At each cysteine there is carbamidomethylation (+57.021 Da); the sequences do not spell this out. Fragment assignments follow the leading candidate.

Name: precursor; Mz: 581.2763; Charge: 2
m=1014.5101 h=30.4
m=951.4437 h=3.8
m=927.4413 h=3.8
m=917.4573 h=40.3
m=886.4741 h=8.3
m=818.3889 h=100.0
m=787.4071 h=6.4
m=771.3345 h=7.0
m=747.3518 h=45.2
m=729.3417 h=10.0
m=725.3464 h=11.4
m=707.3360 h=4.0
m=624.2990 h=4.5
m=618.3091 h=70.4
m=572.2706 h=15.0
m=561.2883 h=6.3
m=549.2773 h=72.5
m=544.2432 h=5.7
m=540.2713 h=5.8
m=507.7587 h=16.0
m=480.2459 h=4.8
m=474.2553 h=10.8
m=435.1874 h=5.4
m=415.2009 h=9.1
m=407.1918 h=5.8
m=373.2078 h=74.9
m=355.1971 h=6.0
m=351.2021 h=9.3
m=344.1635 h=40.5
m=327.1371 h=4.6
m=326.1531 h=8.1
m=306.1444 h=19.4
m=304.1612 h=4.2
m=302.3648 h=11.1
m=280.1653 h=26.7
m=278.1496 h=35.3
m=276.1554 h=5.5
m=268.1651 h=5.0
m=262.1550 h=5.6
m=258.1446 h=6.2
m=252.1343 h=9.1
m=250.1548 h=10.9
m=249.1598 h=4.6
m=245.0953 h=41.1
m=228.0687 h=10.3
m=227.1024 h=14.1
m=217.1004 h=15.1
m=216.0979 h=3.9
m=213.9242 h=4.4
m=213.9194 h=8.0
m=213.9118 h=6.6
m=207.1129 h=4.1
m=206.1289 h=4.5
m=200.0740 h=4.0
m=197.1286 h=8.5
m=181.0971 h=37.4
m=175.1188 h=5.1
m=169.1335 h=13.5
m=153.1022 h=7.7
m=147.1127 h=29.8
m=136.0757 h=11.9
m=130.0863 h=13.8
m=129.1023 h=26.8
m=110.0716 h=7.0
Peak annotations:
  129.1023 y1-H2O+
  130.0863 y1-NH3+
  147.1127 y1+
  169.1335 internal PV-CO
  181.0971 b2-CH4SO+
  197.1286 internal PV
  217.1004 a2+
  227.1024 internal PE
  245.0953 b2+
  258.1446 y2-H2O+
  268.1651 internal PVA
  276.1554 y2+
  280.1653 b3-CH4SO+
  326.1531 b3-H2O+
  344.1635 b3+
  351.2021 b4-CH4SO+
  355.1971 y3-H2O+
  373.2078 y3+
  415.2009 b4+
  474.2553 y4+
  480.2459 b5-CH4SO+
  507.7587 y10++
  544.2432 b5+
  549.2773 p-CH4SO++
  561.2883 y5+
  572.2706 p-H2O++
  618.3091 y6+
  624.2990 b7-CH4SO+
  725.3464 b8-CH4SO+
  729.3417 y7-H2O+
  747.3518 y7+
  771.3345 b8-H2O+
  818.3889 y8+
  917.4573 y9+
  951.4437 b10-CH4SO+
  1014.5101 y10+
Best hit: M[+15.9949]PVAEGSTPEK, probability 99%
Mods: oxidation on M1
Intensity explained: 79%
Cleavages seen: 10 of 10
Neutral mass: 1160.538 Da

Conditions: The sample under study is from Legionella pneumophila. The peptides come from proteins digested with trypsin. Spectra were acquired by HCD fragmentation; the instrument was Q Exactive.